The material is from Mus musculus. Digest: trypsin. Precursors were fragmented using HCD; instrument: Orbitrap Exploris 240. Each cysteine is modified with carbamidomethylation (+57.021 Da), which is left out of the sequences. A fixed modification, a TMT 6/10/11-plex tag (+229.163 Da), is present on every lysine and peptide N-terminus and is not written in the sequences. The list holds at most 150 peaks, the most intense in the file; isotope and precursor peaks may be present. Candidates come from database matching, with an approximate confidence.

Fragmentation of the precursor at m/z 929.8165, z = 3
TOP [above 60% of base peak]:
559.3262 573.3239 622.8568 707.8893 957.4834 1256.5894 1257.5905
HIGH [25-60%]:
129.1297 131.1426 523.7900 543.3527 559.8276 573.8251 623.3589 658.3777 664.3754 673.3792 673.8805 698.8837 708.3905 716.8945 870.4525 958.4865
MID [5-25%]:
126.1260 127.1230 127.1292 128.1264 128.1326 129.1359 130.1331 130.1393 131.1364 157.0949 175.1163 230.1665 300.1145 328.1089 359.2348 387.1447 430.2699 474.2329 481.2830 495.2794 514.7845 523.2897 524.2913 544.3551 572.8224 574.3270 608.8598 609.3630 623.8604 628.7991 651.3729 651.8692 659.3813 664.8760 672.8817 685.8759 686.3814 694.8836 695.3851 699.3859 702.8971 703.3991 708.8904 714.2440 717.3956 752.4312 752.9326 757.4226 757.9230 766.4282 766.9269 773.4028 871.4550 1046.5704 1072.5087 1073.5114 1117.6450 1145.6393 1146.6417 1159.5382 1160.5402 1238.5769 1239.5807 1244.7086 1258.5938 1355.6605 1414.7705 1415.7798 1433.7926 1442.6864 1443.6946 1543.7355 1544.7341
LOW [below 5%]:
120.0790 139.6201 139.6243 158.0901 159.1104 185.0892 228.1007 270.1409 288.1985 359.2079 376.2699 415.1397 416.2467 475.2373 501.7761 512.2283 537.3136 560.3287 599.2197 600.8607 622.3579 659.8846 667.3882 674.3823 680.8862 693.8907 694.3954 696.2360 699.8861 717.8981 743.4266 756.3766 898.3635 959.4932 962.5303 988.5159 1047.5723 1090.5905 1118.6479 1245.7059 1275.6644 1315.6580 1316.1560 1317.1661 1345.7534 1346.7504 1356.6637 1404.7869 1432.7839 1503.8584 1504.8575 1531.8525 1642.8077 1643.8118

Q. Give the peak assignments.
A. 126.13: reporter, 127.12: reporter, 127.13: reporter, 128.13: reporter, 128.13: reporter, 129.13: reporter, 129.14: reporter, 130.13: reporter, 130.14: reporter, 131.14: reporter, 131.14: reporter, 157.09: internal GV, 158.09: y1-NH3, 175.12: y1, 185.09: internal PS, 230.17: whole tag, 288.20: y2, 300.11: internal PSD, 328.11: internal PDD, 359.21: b1, 359.23: y3, 387.14: internal PSDS, 415.14: internal DSPD, 416.25: b3++, 430.27: y4, 474.23: b2, 475.24: b2 isotope, 495.28: b5++, 512.23: internal PDDLA, 514.78: b6-H2O++, 523.79: b6++, 524.29: b6++ isotope, 543.35: y5, 544.36: y5 isotope, 573.32: b7++, 573.83: b7++ isotope, 574.33: b7++ 2nd isotope, 599.22: internal PSDSPD, 622.86: b8++, 623.36: b8++ isotope, 623.86: b8++ 2nd isotope, 628.80: y12++, 658.38: y6, 659.38: y6 isotope, 664.38: b9-H2O++, 664.88: b9-H2O++ isotope, 673.38: b9++, 673.88: b9++ isotope, 674.38: b9++ 2nd isotope, 707.89: b10-H2O++, 708.39: b10-H2O++ isotope, 708.89: b10-H2O++ 2nd isotope, 716.89: b10++, 717.40: b10++ isotope, 717.90: b10++ 2nd isotope, 756.38: y7-NH3, 757.42: b11-H2O++, 757.92: b11-H2O++ isotope, 766.43: b11++, 766.93: b11++ isotope, 773.40: y7, 870.45: y8, 871.46: y8 isotope, 957.48: y9, 958.49: y9 isotope, 959.49: y9 2nd isotope, 1046.57: b6, 1047.57: b6 isotope, 1072.51: y10, 1073.51: y10 isotope, 1117.65: a7, 1118.65: a7 isotope, 1145.64: b7, 1146.64: b7 isotope, 1159.54: y11, 1160.54: y11 isotope, 1238.58: y12-H2O, 1239.58: y12-H2O isotope, 1244.71: b8, 1245.71: b8 isotope, 1256.59: y12, 1257.59: y12 isotope, 1258.59: y12 2nd isotope, 1345.75: b9, 1346.75: b9 isotope, 1355.66: y13, 1356.66: y13 isotope, 1404.79: a10, 1414.77: b10-H2O, 1415.78: b10-H2O isotope, 1432.78: b10, 1433.79: b10 isotope, 1442.69: y14, 1443.69: y14 isotope, 1503.86: a11, 1504.86: a11 isotope, 1531.85: b11, 1543.74: y15, 1544.73: y15 isotope, 1642.81: y16, 1643.81: y16 isotope

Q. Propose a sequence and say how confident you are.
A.
- EDKGTGVVTSVPSDSPDDLAALR: 99%

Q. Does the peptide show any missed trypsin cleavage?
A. n = 1; after K3.

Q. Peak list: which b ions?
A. b1, b2, b3, b5, b6, b7, b8, b9, b10 and b11.